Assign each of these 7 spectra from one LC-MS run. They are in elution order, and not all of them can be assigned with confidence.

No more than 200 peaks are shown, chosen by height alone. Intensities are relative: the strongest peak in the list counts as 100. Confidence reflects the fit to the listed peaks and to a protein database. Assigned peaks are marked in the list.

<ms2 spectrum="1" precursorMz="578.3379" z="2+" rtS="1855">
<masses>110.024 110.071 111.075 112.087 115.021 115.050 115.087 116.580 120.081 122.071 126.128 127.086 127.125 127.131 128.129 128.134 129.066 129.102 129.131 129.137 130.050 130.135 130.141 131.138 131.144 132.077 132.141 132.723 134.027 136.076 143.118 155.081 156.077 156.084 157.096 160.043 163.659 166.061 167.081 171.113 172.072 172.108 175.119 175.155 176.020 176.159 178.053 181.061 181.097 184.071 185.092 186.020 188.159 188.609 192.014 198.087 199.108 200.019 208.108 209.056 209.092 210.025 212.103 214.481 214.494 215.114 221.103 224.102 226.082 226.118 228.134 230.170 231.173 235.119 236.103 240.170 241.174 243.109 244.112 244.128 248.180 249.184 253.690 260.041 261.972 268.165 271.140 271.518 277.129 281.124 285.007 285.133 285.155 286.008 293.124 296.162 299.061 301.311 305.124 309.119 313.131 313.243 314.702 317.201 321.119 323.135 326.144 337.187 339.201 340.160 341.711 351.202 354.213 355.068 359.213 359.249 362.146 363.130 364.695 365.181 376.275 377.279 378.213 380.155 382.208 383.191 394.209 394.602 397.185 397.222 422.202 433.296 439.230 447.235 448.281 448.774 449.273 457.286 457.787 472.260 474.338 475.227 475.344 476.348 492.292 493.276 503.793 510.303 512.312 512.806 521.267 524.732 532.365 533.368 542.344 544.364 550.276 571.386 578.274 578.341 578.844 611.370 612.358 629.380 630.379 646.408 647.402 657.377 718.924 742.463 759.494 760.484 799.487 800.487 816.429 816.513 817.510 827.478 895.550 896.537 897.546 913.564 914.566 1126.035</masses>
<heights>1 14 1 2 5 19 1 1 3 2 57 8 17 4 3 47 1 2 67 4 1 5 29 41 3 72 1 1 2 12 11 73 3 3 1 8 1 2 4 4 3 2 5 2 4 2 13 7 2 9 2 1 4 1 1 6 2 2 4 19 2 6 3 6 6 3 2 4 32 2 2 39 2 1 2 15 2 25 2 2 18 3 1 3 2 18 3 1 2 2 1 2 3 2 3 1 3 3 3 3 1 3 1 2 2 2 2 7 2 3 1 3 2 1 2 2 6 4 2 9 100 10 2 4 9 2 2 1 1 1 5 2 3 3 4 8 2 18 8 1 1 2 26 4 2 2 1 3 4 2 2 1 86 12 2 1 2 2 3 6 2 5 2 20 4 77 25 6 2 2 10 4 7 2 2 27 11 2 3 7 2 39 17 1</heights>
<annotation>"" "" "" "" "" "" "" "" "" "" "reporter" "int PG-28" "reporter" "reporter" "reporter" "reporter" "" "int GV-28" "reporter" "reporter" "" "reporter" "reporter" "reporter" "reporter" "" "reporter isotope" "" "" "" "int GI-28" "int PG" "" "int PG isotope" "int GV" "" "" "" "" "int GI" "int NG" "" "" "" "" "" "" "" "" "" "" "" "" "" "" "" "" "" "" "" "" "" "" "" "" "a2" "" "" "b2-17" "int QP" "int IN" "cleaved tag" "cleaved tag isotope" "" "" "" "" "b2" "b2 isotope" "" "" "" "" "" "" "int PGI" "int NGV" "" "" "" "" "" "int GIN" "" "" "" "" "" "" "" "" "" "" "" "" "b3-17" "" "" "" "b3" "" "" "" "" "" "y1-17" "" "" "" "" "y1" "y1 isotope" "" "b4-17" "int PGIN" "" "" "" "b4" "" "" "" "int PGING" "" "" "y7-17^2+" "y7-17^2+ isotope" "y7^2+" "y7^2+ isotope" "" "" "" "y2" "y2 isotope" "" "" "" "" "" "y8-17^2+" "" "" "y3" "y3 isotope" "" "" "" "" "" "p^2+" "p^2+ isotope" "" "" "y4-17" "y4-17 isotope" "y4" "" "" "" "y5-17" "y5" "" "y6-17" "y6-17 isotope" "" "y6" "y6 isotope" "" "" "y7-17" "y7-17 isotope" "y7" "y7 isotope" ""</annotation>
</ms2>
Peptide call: NQPGINGVK[+229.1629]
Confidence in the match: very strong, 99%
Lower-ranked matches: -
Modified residues: a TMT 6/10/11-plex tag on K9 | Precursor error: +0.2 ppm | Stretches of unproven order: N1-Q2

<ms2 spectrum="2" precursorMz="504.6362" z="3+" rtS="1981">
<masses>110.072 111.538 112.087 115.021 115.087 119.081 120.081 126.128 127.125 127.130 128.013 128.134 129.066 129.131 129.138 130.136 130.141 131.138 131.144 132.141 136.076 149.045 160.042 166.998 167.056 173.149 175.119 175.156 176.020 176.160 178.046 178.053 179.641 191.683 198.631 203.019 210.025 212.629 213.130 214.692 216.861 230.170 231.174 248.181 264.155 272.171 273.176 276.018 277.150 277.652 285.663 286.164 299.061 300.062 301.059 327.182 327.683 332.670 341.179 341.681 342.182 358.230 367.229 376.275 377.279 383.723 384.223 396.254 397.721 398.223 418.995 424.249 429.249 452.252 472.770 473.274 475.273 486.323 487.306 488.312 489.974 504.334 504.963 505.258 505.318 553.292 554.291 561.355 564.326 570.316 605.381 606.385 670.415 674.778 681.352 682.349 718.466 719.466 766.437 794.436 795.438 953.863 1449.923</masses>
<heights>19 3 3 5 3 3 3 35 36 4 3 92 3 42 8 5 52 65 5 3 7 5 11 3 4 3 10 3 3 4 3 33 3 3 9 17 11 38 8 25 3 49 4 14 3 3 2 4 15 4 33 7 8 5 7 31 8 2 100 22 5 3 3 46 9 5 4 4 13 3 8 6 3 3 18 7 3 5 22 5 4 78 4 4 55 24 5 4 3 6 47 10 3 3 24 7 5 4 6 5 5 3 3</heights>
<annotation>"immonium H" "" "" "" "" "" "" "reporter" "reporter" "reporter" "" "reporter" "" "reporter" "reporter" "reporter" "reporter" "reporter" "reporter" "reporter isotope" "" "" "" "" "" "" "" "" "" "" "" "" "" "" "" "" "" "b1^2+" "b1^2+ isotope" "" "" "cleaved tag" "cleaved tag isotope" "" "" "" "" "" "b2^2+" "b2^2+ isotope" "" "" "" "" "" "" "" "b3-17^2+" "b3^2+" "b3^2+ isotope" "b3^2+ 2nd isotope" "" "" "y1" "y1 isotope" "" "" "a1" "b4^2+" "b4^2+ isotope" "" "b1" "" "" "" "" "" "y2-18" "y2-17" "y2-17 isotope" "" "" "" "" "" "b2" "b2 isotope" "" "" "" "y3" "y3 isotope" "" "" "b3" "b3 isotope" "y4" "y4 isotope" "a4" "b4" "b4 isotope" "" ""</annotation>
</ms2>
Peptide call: [+229.1629]-H[+57.0215]EQLITQK[+229.1629]
Confidence in the match: moderate, 75%
Lower-ranked matches: -

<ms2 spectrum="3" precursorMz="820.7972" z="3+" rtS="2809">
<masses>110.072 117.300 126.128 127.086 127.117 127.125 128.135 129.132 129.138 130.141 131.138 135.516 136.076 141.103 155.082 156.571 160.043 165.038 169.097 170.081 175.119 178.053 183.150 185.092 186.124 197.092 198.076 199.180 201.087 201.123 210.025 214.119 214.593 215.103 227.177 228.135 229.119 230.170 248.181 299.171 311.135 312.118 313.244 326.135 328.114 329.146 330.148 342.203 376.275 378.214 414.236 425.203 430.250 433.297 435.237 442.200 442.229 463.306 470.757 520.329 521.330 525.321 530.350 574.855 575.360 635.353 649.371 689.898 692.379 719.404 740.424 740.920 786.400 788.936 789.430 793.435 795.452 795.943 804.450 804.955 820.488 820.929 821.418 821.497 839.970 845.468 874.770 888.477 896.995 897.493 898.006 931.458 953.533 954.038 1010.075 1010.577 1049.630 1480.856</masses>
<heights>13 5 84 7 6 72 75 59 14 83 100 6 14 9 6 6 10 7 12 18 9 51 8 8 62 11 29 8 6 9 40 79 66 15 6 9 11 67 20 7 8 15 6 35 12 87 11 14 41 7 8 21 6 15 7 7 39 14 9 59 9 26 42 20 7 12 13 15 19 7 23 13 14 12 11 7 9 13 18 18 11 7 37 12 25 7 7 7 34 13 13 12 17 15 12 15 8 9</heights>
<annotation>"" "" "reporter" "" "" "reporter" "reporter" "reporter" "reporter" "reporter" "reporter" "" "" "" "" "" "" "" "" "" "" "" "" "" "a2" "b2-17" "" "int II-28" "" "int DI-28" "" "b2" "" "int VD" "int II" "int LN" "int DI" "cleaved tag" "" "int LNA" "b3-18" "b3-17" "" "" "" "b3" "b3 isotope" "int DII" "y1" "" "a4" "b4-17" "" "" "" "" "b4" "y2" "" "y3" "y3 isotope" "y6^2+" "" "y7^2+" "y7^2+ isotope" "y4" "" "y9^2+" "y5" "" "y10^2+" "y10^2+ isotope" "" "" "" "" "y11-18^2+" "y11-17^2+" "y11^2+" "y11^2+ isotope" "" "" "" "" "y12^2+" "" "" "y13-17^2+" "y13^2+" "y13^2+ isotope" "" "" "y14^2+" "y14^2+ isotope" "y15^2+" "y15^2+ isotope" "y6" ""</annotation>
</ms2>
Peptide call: NVDIILNAQTTEVK[+229.1629]GDGSK[+229.1629]
Confidence in the match: very strong, 99%
Lower-ranked matches: -
Modified residues: a TMT 6/10/11-plex tag on K14 and a TMT 6/10/11-plex tag on K19 | Precursor error: +2.5 ppm | Stretches of unproven order: N1-V2, T11-E12

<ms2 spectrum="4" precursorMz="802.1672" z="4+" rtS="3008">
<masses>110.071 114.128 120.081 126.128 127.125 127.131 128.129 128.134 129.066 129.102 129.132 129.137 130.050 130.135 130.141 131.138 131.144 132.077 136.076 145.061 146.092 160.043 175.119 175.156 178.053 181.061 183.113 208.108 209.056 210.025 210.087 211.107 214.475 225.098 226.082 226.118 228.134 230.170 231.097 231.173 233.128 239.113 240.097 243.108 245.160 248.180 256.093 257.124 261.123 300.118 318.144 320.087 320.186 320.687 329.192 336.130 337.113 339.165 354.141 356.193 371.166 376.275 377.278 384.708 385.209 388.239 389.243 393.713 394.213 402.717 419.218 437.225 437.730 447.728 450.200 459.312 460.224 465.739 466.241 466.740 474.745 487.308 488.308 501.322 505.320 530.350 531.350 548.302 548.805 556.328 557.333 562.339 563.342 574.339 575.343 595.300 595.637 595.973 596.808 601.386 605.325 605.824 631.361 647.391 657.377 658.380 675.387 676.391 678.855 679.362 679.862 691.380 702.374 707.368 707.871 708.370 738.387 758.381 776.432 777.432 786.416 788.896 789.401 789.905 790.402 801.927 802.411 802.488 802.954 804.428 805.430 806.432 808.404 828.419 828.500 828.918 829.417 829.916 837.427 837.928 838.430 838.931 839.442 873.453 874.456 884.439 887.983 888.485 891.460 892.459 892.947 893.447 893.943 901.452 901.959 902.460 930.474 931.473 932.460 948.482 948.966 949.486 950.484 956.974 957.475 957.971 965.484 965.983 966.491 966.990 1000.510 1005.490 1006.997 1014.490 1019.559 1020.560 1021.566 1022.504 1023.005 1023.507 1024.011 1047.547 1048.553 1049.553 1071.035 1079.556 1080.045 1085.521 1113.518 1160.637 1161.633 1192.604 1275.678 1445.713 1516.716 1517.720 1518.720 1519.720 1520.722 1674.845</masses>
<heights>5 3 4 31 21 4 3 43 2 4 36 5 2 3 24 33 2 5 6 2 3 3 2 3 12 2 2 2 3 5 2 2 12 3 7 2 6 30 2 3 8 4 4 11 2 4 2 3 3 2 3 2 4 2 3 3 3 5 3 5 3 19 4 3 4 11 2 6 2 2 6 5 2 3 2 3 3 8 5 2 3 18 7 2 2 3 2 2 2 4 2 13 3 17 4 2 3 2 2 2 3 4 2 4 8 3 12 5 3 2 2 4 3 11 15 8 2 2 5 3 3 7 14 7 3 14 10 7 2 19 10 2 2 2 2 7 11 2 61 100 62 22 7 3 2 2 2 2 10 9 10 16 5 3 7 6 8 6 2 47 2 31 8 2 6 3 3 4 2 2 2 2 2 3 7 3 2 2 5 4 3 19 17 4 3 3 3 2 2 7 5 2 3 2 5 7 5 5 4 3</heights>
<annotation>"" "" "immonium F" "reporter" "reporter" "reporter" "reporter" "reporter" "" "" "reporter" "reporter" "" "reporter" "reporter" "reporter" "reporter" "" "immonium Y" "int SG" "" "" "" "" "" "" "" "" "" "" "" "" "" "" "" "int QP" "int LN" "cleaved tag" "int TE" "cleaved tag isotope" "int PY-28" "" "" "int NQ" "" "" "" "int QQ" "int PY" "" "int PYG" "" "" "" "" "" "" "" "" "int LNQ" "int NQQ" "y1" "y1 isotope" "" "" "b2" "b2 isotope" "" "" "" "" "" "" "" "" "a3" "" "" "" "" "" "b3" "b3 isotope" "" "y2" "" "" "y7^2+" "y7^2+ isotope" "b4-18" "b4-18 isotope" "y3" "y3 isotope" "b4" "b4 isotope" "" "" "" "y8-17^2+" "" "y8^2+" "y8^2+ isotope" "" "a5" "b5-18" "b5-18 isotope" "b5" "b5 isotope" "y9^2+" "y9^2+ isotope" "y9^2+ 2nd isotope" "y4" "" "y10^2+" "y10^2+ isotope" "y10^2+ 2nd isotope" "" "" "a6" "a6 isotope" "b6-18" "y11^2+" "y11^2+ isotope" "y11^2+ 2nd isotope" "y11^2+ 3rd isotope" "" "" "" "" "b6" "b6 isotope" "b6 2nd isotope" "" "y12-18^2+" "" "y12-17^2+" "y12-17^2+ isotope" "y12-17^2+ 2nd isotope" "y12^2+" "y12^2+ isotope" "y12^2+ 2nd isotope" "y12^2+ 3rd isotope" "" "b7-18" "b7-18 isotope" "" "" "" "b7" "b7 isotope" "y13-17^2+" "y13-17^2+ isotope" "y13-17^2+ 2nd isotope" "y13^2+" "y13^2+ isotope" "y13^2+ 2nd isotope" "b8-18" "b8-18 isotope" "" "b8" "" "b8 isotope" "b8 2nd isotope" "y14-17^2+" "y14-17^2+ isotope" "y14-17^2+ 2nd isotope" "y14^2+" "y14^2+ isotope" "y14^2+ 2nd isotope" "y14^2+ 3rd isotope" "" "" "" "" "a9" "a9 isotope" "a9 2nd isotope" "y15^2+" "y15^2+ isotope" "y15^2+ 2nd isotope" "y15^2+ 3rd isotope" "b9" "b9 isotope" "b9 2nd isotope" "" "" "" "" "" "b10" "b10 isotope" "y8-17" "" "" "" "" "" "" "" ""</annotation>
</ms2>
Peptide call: [+229.1629]-GTVSTESGVLNQQPYGFNTRFEGEK[+229.1629] as its M+2 isotope
Confidence in the match: strong, 85%
Lower-ranked matches: [+229.1629]-GTVSTESGVLN[+0.9840]QQPYGFNTRFEGEK[+229.1629] as its M+1 isotope (very weak, 10%)
A deamidated peptide is hard to tell from a heavier isotope of the unmodified one.
Modified residues: a TMT 6/10/11-plex tag on the N-terminus and a TMT 6/10/11-plex tag on K25 | Stretches of unproven order: G1-T2, T19-F21

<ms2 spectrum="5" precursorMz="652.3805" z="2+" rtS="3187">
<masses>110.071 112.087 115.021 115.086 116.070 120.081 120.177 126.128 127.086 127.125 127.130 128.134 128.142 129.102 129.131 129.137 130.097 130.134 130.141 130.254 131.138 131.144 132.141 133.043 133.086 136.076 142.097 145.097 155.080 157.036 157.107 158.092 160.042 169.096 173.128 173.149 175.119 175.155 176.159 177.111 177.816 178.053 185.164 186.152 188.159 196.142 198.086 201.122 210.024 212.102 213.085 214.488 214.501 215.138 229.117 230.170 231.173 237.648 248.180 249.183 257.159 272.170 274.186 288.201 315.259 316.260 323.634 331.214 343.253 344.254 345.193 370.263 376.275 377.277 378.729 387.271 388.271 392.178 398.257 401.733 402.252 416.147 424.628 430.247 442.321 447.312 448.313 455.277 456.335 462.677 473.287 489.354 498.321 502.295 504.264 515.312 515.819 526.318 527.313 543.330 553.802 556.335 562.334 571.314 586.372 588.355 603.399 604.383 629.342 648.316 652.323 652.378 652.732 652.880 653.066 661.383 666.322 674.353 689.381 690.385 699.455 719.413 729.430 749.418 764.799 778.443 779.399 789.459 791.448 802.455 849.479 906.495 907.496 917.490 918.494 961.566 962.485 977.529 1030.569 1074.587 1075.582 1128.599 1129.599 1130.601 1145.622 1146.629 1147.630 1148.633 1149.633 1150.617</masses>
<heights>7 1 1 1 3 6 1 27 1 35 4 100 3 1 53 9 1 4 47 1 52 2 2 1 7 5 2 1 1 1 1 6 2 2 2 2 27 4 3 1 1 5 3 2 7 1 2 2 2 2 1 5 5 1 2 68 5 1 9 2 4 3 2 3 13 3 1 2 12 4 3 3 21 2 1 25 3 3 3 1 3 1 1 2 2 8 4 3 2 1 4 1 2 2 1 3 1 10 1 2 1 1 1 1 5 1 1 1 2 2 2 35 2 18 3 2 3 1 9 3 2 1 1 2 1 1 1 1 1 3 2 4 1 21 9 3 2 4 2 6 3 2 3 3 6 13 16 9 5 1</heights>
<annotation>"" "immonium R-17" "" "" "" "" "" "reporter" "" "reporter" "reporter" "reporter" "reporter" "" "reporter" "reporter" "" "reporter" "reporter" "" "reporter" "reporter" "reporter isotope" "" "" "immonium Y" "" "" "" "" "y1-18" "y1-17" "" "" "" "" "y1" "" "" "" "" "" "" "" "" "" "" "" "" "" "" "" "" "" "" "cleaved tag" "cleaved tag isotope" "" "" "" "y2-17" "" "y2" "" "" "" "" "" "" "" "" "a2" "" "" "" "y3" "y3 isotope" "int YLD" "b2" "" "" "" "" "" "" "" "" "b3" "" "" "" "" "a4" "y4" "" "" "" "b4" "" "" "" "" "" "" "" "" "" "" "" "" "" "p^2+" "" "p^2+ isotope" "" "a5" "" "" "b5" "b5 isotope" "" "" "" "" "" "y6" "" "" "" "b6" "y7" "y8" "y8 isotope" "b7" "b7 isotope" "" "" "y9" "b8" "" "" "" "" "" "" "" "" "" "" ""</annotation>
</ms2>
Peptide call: [+229.1629]-PAGAYLDIVR
Confidence in the match: very strong, 99%
Lower-ranked matches: -
Modified residues: a TMT 6/10/11-plex tag on the N-terminus | Precursor error: -2.6 ppm | Stretches of unproven order: none

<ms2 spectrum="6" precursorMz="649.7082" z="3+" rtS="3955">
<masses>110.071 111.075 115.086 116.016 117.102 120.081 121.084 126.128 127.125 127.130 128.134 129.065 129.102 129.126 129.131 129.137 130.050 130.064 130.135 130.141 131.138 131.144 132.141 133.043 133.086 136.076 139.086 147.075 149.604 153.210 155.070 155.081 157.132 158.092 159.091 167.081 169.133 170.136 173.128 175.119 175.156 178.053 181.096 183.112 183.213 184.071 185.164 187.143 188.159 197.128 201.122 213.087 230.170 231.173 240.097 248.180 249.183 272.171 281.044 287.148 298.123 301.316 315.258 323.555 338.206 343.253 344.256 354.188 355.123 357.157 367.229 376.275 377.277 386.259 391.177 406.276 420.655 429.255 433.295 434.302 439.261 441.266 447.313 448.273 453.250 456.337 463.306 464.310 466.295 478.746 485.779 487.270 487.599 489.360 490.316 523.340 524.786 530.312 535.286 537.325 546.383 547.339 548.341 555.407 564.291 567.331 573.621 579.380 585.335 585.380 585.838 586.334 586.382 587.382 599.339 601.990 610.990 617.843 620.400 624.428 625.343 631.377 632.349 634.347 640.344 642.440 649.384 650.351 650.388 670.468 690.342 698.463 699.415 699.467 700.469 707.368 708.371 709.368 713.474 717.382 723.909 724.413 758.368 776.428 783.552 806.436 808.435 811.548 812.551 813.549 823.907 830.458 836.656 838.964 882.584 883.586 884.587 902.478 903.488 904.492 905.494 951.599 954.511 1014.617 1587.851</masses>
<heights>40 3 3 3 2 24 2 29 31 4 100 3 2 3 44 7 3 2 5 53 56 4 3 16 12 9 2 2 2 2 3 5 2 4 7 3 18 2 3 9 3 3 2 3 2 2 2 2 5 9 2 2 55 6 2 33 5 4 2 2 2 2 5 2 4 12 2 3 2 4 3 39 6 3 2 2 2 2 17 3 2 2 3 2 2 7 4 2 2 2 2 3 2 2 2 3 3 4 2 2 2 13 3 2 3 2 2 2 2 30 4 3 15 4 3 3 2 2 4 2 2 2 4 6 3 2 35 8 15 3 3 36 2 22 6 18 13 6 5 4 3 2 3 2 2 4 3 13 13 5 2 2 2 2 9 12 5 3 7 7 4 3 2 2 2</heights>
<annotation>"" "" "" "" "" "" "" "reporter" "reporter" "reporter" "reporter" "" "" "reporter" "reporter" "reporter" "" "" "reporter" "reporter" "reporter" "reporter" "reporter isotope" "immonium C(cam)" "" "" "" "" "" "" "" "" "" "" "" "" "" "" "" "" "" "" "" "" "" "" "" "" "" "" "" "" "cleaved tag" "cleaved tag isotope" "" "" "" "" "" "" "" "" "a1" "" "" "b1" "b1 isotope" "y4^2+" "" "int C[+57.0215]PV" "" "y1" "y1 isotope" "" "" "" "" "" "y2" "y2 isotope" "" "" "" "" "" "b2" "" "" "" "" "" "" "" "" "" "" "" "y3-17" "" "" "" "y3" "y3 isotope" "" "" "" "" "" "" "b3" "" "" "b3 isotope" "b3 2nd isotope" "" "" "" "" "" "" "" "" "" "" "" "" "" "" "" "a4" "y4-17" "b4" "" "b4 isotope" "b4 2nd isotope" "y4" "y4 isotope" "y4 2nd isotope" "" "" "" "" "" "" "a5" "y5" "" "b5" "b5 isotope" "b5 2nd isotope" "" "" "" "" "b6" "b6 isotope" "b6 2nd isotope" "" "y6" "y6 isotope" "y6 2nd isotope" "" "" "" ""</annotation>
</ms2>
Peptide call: [+229.1629]-LLEIIAC[+57.0215]PVC[+57.0215]NGK[+229.1629] as its M+2 isotope
Confidence in the match: very strong, 99%
Lower-ranked matches: -
Modified residues: a TMT 6/10/11-plex tag on the N-terminus, carbamidomethylation on C7, carbamidomethylation on C10 and a TMT 6/10/11-plex tag on K13 | Stretches of unproven order: none

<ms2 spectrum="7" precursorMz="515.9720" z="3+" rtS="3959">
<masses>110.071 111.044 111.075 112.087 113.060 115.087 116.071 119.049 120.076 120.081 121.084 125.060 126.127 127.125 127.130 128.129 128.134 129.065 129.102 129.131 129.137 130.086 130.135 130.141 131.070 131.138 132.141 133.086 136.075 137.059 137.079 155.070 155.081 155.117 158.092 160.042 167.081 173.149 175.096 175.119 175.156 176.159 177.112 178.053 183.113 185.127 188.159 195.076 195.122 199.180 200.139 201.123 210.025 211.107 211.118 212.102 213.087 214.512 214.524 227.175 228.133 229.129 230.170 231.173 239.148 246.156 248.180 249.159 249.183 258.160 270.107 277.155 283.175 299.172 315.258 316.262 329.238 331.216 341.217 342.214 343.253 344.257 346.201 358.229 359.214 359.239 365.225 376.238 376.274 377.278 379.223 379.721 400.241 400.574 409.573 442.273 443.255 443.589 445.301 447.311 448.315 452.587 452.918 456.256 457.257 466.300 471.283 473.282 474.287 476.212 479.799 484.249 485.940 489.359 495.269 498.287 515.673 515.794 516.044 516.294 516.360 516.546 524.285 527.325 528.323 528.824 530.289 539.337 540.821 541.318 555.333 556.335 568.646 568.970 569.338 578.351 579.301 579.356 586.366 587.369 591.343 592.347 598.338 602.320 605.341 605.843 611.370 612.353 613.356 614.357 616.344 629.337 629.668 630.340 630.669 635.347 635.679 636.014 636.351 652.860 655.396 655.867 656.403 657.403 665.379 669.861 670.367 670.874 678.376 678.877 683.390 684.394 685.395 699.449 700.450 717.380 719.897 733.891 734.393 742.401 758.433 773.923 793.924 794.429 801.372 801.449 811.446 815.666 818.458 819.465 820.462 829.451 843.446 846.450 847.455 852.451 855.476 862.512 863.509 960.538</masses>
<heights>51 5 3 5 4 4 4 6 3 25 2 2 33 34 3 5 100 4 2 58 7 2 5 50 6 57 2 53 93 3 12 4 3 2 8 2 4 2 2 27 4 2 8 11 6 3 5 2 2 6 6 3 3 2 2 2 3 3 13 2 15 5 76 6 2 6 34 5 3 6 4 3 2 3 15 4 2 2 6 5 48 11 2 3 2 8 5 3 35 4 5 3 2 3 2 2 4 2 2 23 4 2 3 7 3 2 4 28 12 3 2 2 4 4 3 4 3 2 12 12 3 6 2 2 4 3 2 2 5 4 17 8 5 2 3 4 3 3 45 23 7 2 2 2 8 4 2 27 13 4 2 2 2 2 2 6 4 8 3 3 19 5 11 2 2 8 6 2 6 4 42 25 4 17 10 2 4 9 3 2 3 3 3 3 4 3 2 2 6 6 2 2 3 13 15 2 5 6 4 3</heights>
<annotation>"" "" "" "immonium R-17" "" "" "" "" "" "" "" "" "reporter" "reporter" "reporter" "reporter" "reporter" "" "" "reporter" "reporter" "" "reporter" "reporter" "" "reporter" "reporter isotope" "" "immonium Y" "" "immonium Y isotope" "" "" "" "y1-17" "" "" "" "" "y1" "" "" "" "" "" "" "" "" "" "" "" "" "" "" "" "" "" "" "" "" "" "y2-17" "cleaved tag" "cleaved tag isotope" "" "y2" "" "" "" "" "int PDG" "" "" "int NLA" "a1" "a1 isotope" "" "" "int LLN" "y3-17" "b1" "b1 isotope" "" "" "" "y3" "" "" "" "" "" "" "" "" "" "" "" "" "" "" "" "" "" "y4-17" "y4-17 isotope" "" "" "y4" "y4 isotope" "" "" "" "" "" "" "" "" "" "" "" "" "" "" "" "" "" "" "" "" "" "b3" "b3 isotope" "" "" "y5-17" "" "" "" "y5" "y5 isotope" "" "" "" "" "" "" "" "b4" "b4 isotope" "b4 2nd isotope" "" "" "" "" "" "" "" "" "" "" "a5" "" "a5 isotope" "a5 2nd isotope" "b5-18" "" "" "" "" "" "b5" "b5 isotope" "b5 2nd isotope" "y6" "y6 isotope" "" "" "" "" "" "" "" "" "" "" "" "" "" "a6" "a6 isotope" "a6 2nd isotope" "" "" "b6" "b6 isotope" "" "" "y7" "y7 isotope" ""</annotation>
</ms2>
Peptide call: [+229.1629]-LPDGAYLLNLAR as its M+1 isotope
Confidence in the match: very strong, 99%
Lower-ranked matches: -
Modified residues: a TMT 6/10/11-plex tag on the N-terminus | Stretches of unproven order: P2-D3

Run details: Proteins were digested with trypsin.